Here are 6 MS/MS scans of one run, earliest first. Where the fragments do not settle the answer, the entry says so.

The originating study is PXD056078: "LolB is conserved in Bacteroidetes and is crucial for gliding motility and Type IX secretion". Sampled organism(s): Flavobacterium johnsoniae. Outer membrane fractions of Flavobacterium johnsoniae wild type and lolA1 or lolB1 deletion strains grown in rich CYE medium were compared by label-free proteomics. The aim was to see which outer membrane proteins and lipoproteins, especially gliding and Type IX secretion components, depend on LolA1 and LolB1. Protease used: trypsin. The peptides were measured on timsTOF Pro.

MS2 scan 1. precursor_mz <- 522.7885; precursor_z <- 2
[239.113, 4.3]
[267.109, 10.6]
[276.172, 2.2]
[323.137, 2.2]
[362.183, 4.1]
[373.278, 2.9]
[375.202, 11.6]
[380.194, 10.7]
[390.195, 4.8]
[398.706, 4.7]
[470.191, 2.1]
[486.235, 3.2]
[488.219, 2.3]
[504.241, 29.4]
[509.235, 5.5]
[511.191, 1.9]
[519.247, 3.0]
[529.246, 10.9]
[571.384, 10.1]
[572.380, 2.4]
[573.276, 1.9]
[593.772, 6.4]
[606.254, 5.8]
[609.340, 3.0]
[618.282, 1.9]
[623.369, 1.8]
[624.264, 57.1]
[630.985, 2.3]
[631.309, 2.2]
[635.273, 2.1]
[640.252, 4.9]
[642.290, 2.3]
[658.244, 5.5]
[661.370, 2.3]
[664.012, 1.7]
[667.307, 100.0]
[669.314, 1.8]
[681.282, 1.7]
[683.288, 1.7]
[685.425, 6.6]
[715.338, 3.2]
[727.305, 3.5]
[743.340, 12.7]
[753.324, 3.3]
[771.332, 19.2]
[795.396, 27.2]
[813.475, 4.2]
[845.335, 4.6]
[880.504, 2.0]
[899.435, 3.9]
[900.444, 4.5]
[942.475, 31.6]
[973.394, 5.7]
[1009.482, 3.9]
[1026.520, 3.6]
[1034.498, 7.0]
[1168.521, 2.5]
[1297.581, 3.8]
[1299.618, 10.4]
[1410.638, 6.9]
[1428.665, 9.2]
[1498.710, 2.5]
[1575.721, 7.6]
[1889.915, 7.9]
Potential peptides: {"ETQNPTILK with an M+1 precursor": 0.55, "something unlisted": 0.45}
Ions assigned:
[239.113, 4.3] = ?
[267.109, 10.6] = ?
[276.172, 2.2] = ?
[323.137, 2.2] = ?
[362.183, 4.1] = ?
[373.278, 2.9] = y3
[375.202, 11.6] = ?
[380.194, 10.7] = ?
[390.195, 4.8] = ?
[398.706, 4.7] = ?
[470.191, 2.1] = ?
[486.235, 3.2] = ?
[488.219, 2.3] = ?
[504.241, 29.4] = ?
[509.235, 5.5] = ?
[511.191, 1.9] = ?
[519.247, 3.0] = ?
[529.246, 10.9] = ?
[571.384, 10.1] = y5
[572.380, 2.4] = ?
[573.276, 1.9] = ?
[593.772, 6.4] = ?
[606.254, 5.8] = ?
[609.340, 3.0] = ?
[618.282, 1.9] = ?
[623.369, 1.8] = ?
[624.264, 57.1] = ?
[630.985, 2.3] = ?
[631.309, 2.2] = ?
[635.273, 2.1] = ?
[640.252, 4.9] = ?
[642.290, 2.3] = ?
[658.244, 5.5] = ?
[661.370, 2.3] = ?
[664.012, 1.7] = ?
[667.307, 100.0] = ?
[669.314, 1.8] = ?
[681.282, 1.7] = ?
[683.288, 1.7] = ?
[685.425, 6.6] = y6
[715.338, 3.2] = ?
[727.305, 3.5] = ?
[743.340, 12.7] = ?
[753.324, 3.3] = ?
[771.332, 19.2] = ?
[795.396, 27.2] = ?
[813.475, 4.2] = y7
[845.335, 4.6] = ?
[880.504, 2.0] = ?
[899.435, 3.9] = ?
[900.444, 4.5] = ?
[942.475, 31.6] = ?
[973.394, 5.7] = ?
[1009.482, 3.9] = ?
[1026.520, 3.6] = ?
[1034.498, 7.0] = ?
[1168.521, 2.5] = ?
[1297.581, 3.8] = ?
[1299.618, 10.4] = ?
[1410.638, 6.9] = ?
[1428.665, 9.2] = ?
[1498.710, 2.5] = ?
[1575.721, 7.6] = ?
[1889.915, 7.9] = ?

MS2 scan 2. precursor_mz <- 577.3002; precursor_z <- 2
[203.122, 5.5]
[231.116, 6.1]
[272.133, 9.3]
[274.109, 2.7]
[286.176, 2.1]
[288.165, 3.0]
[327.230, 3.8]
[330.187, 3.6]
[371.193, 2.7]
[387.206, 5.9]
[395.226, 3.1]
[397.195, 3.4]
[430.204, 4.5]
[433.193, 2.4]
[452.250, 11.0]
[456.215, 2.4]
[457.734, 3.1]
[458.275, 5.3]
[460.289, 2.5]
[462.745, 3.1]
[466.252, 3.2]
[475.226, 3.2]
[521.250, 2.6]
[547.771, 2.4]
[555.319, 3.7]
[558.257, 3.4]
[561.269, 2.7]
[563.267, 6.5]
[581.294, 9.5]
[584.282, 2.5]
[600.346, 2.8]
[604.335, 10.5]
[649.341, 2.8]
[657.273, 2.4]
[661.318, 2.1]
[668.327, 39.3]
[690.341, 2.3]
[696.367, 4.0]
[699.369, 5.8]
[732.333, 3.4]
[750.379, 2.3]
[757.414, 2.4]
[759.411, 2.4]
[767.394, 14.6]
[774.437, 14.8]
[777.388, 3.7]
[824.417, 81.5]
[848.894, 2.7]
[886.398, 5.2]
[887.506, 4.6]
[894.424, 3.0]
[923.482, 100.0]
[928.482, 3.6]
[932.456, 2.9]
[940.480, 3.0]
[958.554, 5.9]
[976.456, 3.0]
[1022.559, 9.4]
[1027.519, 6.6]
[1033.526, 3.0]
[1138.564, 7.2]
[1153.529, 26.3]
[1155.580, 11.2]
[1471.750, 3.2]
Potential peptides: {"MVVGVSEGFTK": 0.99}
Ions assigned:
[203.122, 5.5] = a2
[231.116, 6.1] = b2
[272.133, 9.3] = ?
[274.109, 2.7] = ?
[286.176, 2.1] = ?
[288.165, 3.0] = ?
[327.230, 3.8] = ?
[330.187, 3.6] = b3
[371.193, 2.7] = ?
[387.206, 5.9] = b4
[395.226, 3.1] = y3
[397.195, 3.4] = ?
[430.204, 4.5] = ?
[433.193, 2.4] = ?
[452.250, 11.0] = y4
[456.215, 2.4] = ?
[457.734, 3.1] = ?
[458.275, 5.3] = ?
[460.289, 2.5] = ?
[462.745, 3.1] = ?
[466.252, 3.2] = ?
[475.226, 3.2] = ?
[521.250, 2.6] = ?
[547.771, 2.4] = ?
[555.319, 3.7] = ?
[558.257, 3.4] = ?
[561.269, 2.7] = ?
[563.267, 6.5] = ?
[581.294, 9.5] = y5
[584.282, 2.5] = ?
[600.346, 2.8] = ?
[604.335, 10.5] = ?
[649.341, 2.8] = ?
[657.273, 2.4] = ?
[661.318, 2.1] = ?
[668.327, 39.3] = y6
[690.341, 2.3] = ?
[696.367, 4.0] = ?
[699.369, 5.8] = ?
[732.333, 3.4] = ?
[750.379, 2.3] = ?
[757.414, 2.4] = ?
[759.411, 2.4] = ?
[767.394, 14.6] = y7
[774.437, 14.8] = ?
[777.388, 3.7] = ?
[824.417, 81.5] = y8
[848.894, 2.7] = ?
[886.398, 5.2] = ?
[887.506, 4.6] = ?
[894.424, 3.0] = ?
[923.482, 100.0] = y9
[928.482, 3.6] = ?
[932.456, 2.9] = ?
[940.480, 3.0] = ?
[958.554, 5.9] = ?
[976.456, 3.0] = ?
[1022.559, 9.4] = y10
[1027.519, 6.6] = ?
[1033.526, 3.0] = ?
[1138.564, 7.2] = ?
[1153.529, 26.3] = ?
[1155.580, 11.2] = ?
[1471.750, 3.2] = ?

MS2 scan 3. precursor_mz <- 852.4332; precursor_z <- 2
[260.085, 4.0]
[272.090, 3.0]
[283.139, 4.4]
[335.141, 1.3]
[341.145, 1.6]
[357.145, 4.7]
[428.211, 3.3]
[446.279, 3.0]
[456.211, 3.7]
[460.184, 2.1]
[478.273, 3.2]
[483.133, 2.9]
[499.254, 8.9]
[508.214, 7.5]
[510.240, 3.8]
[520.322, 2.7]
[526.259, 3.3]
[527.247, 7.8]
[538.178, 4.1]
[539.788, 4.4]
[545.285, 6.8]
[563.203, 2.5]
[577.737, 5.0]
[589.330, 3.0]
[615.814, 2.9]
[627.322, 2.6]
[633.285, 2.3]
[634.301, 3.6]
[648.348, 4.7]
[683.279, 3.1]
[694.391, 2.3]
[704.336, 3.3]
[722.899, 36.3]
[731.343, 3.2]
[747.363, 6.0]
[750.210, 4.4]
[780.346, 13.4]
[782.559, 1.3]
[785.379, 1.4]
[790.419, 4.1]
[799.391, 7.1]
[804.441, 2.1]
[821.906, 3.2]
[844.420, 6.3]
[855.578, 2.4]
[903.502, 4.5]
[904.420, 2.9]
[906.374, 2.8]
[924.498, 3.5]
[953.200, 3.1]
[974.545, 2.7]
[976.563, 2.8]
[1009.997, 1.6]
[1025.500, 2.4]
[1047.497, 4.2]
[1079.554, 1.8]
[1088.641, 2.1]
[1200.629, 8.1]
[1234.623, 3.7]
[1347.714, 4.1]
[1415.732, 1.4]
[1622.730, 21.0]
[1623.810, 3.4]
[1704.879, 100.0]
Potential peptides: {"SGDPVAVK[Carbamidomethyl]LFEENNK": 0.70, "something unlisted": 0.30}
Ions assigned:
[260.085, 4.0] = b3
[272.090, 3.0] = ?
[283.139, 4.4] = ?
[335.141, 1.3] = ?
[341.145, 1.6] = ?
[357.145, 4.7] = b4
[428.211, 3.3] = ?
[446.279, 3.0] = internal K[Carbamidomethyl]LF
[456.211, 3.7] = b5
[460.184, 2.1] = ?
[478.273, 3.2] = ?
[483.133, 2.9] = ?
[499.254, 8.9] = a6
[508.214, 7.5] = ?
[510.240, 3.8] = ?
[520.322, 2.7] = ?
[526.259, 3.3] = ?
[527.247, 7.8] = b6
[538.178, 4.1] = ?
[539.788, 4.4] = y8^2
[545.285, 6.8] = ?
[563.203, 2.5] = ?
[577.737, 5.0] = ?
[589.330, 3.0] = ?
[615.814, 2.9] = ?
[627.322, 2.6] = ?
[633.285, 2.3] = y5
[634.301, 3.6] = ?
[648.348, 4.7] = ?
[683.279, 3.1] = ?
[694.391, 2.3] = ?
[704.336, 3.3] = ?
[722.899, 36.3] = y12^2
[731.343, 3.2] = ?
[747.363, 6.0] = ?
[750.210, 4.4] = ?
[780.346, 13.4] = y6
[782.559, 1.3] = ?
[785.379, 1.4] = ?
[790.419, 4.1] = ?
[799.391, 7.1] = ?
[804.441, 2.1] = ?
[821.906, 3.2] = ?
[844.420, 6.3] = ?
[855.578, 2.4] = ?
[903.502, 4.5] = ?
[904.420, 2.9] = ?
[906.374, 2.8] = ?
[924.498, 3.5] = b9
[953.200, 3.1] = ?
[974.545, 2.7] = ?
[976.563, 2.8] = ?
[1009.997, 1.6] = ?
[1025.500, 2.4] = ?
[1047.497, 4.2] = ?
[1079.554, 1.8] = ?
[1088.641, 2.1] = ?
[1200.629, 8.1] = b11
[1234.623, 3.7] = ?
[1347.714, 4.1] = y11
[1415.732, 1.4] = ?
[1622.730, 21.0] = ?
[1623.810, 3.4] = ?
[1704.879, 100.0] = ?

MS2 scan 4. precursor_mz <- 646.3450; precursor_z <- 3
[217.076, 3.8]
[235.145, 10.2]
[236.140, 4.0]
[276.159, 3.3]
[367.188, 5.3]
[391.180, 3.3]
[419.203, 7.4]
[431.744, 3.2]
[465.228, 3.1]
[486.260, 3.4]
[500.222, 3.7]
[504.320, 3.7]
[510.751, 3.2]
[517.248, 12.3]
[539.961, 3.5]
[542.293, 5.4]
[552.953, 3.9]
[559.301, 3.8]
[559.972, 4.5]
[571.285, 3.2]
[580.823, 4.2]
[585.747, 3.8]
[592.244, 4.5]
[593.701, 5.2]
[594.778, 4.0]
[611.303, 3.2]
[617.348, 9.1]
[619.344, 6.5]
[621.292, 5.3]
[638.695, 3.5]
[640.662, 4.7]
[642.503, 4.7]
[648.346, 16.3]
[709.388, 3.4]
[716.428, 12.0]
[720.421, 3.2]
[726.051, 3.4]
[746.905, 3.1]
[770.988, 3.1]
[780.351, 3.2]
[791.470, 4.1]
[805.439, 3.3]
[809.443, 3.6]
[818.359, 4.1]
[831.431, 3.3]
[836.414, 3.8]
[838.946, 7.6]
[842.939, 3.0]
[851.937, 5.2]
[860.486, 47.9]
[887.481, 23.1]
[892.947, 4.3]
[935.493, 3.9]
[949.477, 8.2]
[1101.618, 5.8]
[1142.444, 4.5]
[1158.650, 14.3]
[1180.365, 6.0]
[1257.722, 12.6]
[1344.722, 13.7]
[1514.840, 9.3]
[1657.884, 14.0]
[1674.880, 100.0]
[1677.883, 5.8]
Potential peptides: {"YVGSGFS[Dehydrated]VGLQGSVNKIDK": 0.45, "YVGS[Dehydrated]GFSVGLQGSVNKIDK": 0.40, "something unlisted": 0.15}
Ions assigned, assuming the first:
[217.076, 3.8] = ?
[235.145, 10.2] = a2
[236.140, 4.0] = ?
[276.159, 3.3] = ?
[367.188, 5.3] = ?
[391.180, 3.3] = ?
[419.203, 7.4] = ?
[431.744, 3.2] = ?
[465.228, 3.1] = ?
[486.260, 3.4] = y9-17^2
[500.222, 3.7] = ?
[504.320, 3.7] = ?
[510.751, 3.2] = ?
[517.248, 12.3] = ?
[539.961, 3.5] = y16^3
[542.293, 5.4] = ?
[552.953, 3.9] = ?
[559.301, 3.8] = ?
[559.972, 4.5] = ?
[571.285, 3.2] = ?
[580.823, 4.2] = ?
[585.747, 3.8] = ?
[592.244, 4.5] = ?
[593.701, 5.2] = ?
[594.778, 4.0] = ?
[611.303, 3.2] = ?
[617.348, 9.1] = ?
[619.344, 6.5] = ?
[621.292, 5.3] = ?
[638.695, 3.5] = ?
[640.662, 4.7] = prec-17^3
[642.503, 4.7] = ?
[648.346, 16.3] = ?
[709.388, 3.4] = ?
[716.428, 12.0] = y6
[720.421, 3.2] = ?
[726.051, 3.4] = ?
[746.905, 3.1] = ?
[770.988, 3.1] = ?
[780.351, 3.2] = ?
[791.470, 4.1] = ?
[805.439, 3.3] = ?
[809.443, 3.6] = y16^2
[818.359, 4.1] = ?
[831.431, 3.3] = ?
[836.414, 3.8] = ?
[838.946, 7.6] = ?
[842.939, 3.0] = ?
[851.937, 5.2] = ?
[860.486, 47.9] = y8
[887.481, 23.1] = y18^2
[892.947, 4.3] = ?
[935.493, 3.9] = ?
[949.477, 8.2] = b10
[1101.618, 5.8] = y10
[1142.444, 4.5] = ?
[1158.650, 14.3] = y11
[1180.365, 6.0] = ?
[1257.722, 12.6] = y12
[1344.722, 13.7] = ?
[1514.840, 9.3] = ?
[1657.884, 14.0] = b17-18
[1674.880, 100.0] = y17
[1677.883, 5.8] = ?

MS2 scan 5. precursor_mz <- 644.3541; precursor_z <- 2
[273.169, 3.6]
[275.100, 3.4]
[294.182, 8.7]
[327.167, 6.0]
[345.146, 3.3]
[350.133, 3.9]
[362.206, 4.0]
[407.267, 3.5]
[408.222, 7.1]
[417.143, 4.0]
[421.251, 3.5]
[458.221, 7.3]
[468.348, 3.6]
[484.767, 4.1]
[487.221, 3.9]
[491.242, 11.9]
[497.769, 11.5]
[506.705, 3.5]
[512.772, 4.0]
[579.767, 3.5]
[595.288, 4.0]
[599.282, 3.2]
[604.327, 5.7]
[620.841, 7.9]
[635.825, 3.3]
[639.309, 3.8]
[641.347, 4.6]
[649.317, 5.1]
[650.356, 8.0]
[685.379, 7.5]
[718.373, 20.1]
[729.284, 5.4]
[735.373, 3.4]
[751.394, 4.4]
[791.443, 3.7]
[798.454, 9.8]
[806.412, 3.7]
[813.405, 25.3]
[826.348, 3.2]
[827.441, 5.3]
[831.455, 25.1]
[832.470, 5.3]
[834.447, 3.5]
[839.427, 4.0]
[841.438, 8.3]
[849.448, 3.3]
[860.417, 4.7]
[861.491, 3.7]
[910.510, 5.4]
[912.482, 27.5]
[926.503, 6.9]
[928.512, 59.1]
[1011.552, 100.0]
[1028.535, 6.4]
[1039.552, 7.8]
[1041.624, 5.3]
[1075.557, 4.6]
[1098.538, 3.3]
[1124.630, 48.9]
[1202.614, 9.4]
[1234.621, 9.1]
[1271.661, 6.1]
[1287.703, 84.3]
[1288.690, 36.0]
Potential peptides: {"YLT[Dehydrated]PLNIETNK": 0.90}
Ions assigned:
[273.169, 3.6] = ?
[275.100, 3.4] = ?
[294.182, 8.7] = internal LT[Dehydrated]P
[327.167, 6.0] = ?
[345.146, 3.3] = ?
[350.133, 3.9] = ?
[362.206, 4.0] = y3
[407.267, 3.5] = internal LT[Dehydrated]PL
[408.222, 7.1] = internal T[Dehydrated]PLN
[417.143, 4.0] = ?
[421.251, 3.5] = ?
[458.221, 7.3] = internal NIET
[468.348, 3.6] = ?
[484.767, 4.1] = ?
[487.221, 3.9] = ?
[491.242, 11.9] = y4
[497.769, 11.5] = y9-17^2
[506.705, 3.5] = ?
[512.772, 4.0] = ?
[579.767, 3.5] = ?
[595.288, 4.0] = ?
[599.282, 3.2] = ?
[604.327, 5.7] = y5
[620.841, 7.9] = ?
[635.825, 3.3] = prec-17^2
[639.309, 3.8] = ?
[641.347, 4.6] = ?
[649.317, 5.1] = ?
[650.356, 8.0] = ?
[685.379, 7.5] = ?
[718.373, 20.1] = y6
[729.284, 5.4] = ?
[735.373, 3.4] = ?
[751.394, 4.4] = ?
[791.443, 3.7] = ?
[798.454, 9.8] = ?
[806.412, 3.7] = ?
[813.405, 25.3] = ?
[826.348, 3.2] = ?
[827.441, 5.3] = ?
[831.455, 25.1] = y7
[832.470, 5.3] = ?
[834.447, 3.5] = ?
[839.427, 4.0] = ?
[841.438, 8.3] = ?
[849.448, 3.3] = ?
[860.417, 4.7] = ?
[861.491, 3.7] = ?
[910.510, 5.4] = y8-18
[912.482, 27.5] = ?
[926.503, 6.9] = b8
[928.512, 59.1] = y8
[1011.552, 100.0] = y9
[1028.535, 6.4] = ?
[1039.552, 7.8] = ?
[1041.624, 5.3] = ?
[1075.557, 4.6] = ?
[1098.538, 3.3] = ?
[1124.630, 48.9] = y10
[1202.614, 9.4] = ?
[1234.621, 9.1] = ?
[1271.661, 6.1] = ?
[1287.703, 84.3] = prec
[1288.690, 36.0] = ?

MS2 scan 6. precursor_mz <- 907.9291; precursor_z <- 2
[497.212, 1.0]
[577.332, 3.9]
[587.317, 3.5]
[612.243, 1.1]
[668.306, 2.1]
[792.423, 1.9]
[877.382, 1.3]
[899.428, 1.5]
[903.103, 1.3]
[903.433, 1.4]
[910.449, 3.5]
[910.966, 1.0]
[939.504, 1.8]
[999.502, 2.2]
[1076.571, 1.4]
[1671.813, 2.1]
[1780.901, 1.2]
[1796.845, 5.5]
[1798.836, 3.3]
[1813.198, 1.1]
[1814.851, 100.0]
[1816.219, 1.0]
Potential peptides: {"GSGFFDQHFSQPFSVK": 0.85, "something unlisted": 0.15}
Ions assigned:
[497.212, 1.0] = ?
[577.332, 3.9] = y5
[587.317, 3.5] = ?
[612.243, 1.1] = ?
[668.306, 2.1] = ?
[792.423, 1.9] = y7
[877.382, 1.3] = ?
[899.428, 1.5] = prec-17^2
[903.103, 1.3] = ?
[903.433, 1.4] = ?
[910.449, 3.5] = ?
[910.966, 1.0] = ?
[939.504, 1.8] = y8
[999.502, 2.2] = ?
[1076.571, 1.4] = y9
[1671.813, 2.1] = ?
[1780.901, 1.2] = ?
[1796.845, 5.5] = ?
[1798.836, 3.3] = ?
[1813.198, 1.1] = ?
[1814.851, 100.0] = prec
[1816.219, 1.0] = ?